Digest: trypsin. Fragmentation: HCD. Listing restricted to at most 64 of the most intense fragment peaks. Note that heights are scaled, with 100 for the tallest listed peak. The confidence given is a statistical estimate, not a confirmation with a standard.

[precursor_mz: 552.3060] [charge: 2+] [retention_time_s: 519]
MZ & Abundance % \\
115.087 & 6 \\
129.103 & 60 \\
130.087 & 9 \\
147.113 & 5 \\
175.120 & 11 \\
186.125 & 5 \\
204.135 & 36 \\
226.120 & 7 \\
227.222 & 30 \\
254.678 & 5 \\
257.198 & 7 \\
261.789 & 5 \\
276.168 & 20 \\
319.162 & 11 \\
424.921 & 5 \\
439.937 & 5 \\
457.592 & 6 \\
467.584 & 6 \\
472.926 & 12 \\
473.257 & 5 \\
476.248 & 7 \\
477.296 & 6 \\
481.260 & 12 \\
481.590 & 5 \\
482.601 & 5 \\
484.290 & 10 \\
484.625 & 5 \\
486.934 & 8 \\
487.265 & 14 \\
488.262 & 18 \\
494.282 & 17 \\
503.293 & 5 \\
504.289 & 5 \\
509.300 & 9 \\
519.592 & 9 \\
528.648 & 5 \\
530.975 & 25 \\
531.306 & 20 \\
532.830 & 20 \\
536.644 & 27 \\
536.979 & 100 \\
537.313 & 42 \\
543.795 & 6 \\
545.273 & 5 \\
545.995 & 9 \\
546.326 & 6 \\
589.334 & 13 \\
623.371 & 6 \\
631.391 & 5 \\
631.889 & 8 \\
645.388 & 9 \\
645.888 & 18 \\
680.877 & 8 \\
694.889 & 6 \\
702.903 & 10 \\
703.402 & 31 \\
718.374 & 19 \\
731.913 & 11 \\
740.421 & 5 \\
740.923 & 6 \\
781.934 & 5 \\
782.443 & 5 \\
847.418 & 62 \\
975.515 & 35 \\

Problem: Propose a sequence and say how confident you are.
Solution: KKEEIAETR
Confidence: 99%

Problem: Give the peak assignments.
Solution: 847.418 (y7) | 975.515 (y8) | 276.168 (y2) | 718.374 (y6) | 488.262 (y8 2+) | 589.334 (y5) | 175.120 (y1) | 476.248 (y4) | 257.198 (b2) | 543.795 (precursor-NH3 2+)